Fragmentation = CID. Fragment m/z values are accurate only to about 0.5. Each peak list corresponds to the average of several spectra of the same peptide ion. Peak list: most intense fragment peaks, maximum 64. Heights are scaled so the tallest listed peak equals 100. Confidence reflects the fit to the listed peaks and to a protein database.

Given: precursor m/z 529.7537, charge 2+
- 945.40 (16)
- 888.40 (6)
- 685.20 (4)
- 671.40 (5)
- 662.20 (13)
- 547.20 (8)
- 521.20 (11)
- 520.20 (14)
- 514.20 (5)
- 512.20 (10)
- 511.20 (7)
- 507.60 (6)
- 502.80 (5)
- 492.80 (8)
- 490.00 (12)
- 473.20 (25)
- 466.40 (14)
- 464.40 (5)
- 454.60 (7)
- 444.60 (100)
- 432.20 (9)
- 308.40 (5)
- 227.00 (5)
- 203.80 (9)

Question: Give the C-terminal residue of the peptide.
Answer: It is lysine (K).

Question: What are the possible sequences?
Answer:
1. IGPEDDVEGK (0.99)

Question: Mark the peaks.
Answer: 432.20 [y4] | 444.60 [y8^2+] | 464.40 [y9-18^2+] | 473.20 [y9^2+] | 512.20 [b5] | 547.20 [y5] | 662.20 [y6] | 888.40 [y8] | 945.40 [y9]

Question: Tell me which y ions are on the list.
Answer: y4, y5, y6, y8 and y9.

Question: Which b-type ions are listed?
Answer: b5.

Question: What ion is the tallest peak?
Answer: Peak at m/z 444.60, assigned y8^2+: the last 8 residues (PEDDVEGK), charge 2+.

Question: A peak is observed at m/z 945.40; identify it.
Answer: m/z 945.40 is labelled y9, which refers to the last 9 residues (GPEDDVEGK), charge 1+.